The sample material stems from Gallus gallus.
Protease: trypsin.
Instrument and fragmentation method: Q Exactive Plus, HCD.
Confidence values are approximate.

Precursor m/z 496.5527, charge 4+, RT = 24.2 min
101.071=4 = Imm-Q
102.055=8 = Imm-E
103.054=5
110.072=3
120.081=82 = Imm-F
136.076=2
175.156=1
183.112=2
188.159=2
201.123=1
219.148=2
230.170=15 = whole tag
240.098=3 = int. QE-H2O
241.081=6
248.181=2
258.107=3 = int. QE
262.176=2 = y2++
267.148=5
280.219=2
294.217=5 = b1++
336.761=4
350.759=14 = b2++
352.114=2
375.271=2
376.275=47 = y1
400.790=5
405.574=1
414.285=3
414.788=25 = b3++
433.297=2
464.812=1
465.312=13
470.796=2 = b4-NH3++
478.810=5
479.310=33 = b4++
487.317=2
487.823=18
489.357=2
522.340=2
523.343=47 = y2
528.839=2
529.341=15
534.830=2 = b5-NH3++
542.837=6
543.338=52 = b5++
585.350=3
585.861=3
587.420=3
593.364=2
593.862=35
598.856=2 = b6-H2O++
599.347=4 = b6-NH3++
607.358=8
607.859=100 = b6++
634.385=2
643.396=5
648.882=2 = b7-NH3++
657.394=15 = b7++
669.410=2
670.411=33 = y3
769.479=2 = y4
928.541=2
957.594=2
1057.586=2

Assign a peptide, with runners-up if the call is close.
[+229.1629]-K[+229.1629]LQEQEVFFK[+229.1629]
Match probability: 99%
Alternative assignments: nothing close

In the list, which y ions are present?
y1, y2, y3 and y4.